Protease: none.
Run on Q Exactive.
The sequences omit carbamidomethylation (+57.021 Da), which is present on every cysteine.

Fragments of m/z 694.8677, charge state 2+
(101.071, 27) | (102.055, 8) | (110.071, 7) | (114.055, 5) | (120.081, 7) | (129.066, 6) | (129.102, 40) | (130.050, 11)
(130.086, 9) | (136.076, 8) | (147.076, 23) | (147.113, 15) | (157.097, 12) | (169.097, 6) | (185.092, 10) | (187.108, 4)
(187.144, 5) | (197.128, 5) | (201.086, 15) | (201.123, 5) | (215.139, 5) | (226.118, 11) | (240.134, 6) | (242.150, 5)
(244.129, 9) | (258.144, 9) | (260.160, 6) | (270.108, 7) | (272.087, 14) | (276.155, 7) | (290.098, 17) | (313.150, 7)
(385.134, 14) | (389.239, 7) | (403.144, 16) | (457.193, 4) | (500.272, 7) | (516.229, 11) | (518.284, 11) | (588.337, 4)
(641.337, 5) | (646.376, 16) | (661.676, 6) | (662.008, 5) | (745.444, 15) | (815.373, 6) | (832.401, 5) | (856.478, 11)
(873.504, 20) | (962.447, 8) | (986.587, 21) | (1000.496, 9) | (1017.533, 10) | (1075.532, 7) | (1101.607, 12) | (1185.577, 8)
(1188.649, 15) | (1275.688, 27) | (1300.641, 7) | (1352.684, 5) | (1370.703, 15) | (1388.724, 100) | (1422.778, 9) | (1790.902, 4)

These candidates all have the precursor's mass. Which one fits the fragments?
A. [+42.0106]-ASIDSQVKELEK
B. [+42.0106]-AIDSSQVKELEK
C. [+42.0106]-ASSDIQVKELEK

[+42.0106]-ASSDIQVKELEK, candidate C.

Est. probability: 99%
Fragment assignments: parent 1388.724 | y1-H2O 129.102 | immonium Q 101.071 | y11 1275.688 | y8 986.587 | y7 873.504 | SSD internal 290.098 | b4 403.144 | y5 646.376 | y6 745.444 | y10 1188.649 | b2 201.086 | y1 147.113 | SSD-H2O internal 272.087 | b4-H2O 385.134 | y9 1101.607 | y4 518.284 | b5 516.229 | y7-NH3 856.478 | y2-H2O 258.144 | b9 1000.496 | y1-NH3 130.086 | immonium E 102.055 | b3-H2O 270.108 | y2 276.155 | y3 389.239 | y4-H2O 500.272 | b1 114.055